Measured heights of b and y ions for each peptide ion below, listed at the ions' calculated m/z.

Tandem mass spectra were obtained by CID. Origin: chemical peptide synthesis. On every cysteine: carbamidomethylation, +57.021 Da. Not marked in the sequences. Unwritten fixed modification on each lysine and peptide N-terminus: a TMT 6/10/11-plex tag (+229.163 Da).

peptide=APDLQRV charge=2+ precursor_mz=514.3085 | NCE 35
258.169	2	y(4)^2
274.187	9	y(2)
301.207	100	b(1)
364.208	5	y(6)^2
398.260	22	b(2)
402.246	4	y(3)
455.769	66	b(6)^2
513.287	1	b(3)
515.330	9	y(4)
626.371	27	b(4)
630.357	2	y(5)
727.410	64	y(6)
754.430	25	b(5)

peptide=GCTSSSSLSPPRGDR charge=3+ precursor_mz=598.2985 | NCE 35
175.119	5	y(1)
287.192	1	b(1)
300.664	1	y(5)^2
347.167	1	y(3)
349.191	7	y(6)^2
392.707	4	y(7)^2
447.222	2	b(2)
449.249	2	y(8)^2
492.765	3	y(9)^2
503.268	1	y(4)
536.281	2	y(10)^2
548.270	5	b(3)
579.797	15	y(11)^2
623.313	2	y(12)^2
635.302	4	b(4)
673.837	2	y(13)^2
697.374	2	y(6)
722.334	3	b(5)
723.864	3	b(12)^2
752.375	3	b(13)^2
753.852	3	y(14)^2
784.406	2	y(7)
809.366	8	b(6)
809.888	100	b(14)^2
896.398	6	b(7)
897.490	2	y(8)
1009.482	3	b(8)
1096.514	4	b(9)

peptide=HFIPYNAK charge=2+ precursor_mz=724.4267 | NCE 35
367.229	15	b(1)
376.276	8	y(1)
447.313	8	y(2)
514.298	32	b(2)
561.356	6	y(3)
627.382	71	b(3)
821.472	100	y(5)
887.498	2	b(5)
934.556	23	y(6)
1001.541	3	b(6)
1072.578	3	b(7)
1081.624	23	y(7)

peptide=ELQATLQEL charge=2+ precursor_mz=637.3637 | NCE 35
261.145	14	y(2)
389.203	28	y(3)
472.297	10	b(2)
502.287	21	y(4)
600.355	21	b(3)
603.335	17	y(5)
671.393	28	b(4)
674.372	14	y(6)
772.440	45	b(5)
802.430	3	y(7)
885.524	100	b(6)
915.515	3	y(8)
1013.583	72	b(7)

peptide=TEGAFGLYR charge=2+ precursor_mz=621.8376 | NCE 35
175.119	5	y(1)
331.218	17	b(1)
338.182	5	y(2)
451.266	3	y(3)
460.260	51	b(2)
508.288	11	y(4)
517.282	11	b(3)
588.319	32	b(4)
655.356	12	y(5)
726.393	7	y(6)
735.387	26	b(5)
783.415	78	y(7)
792.409	68	b(6)
905.493	100	b(7)
912.457	33	y(8)
1068.556	44	b(8)

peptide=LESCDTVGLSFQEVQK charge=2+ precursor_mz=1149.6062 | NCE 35
343.254	2	b(1)
376.276	16	y(1)
472.297	14	b(2)
504.334	18	y(2)
559.329	8	b(3)
603.403	20	y(3)
604.348	2	y(8)^2
719.360	6	b(4)
732.445	12	y(4)
732.917	4	y(11)^2
790.430	4	y(12)^2
834.386	100	b(5)
860.504	14	y(5)
870.445	2	y(13)^2
913.961	4	y(14)^2
935.434	31	b(6)
978.483	4	y(15)^2
1007.572	20	y(6)
1034.503	55	b(7)
1091.524	33	b(8)
1094.604	86	y(7)
1204.608	41	b(9)
1207.688	16	y(8)
1264.710	88	y(9)
1291.640	14	b(10)
1363.778	16	y(10)
1438.708	8	b(11)
1464.826	88	y(11)
1566.767	14	b(12)
1579.853	10	y(12)
1695.810	22	b(13)
1739.884	4	y(13)
1794.878	18	b(14)
1826.916	22	y(14)
1922.937	16	b(15)
1955.958	8	y(15)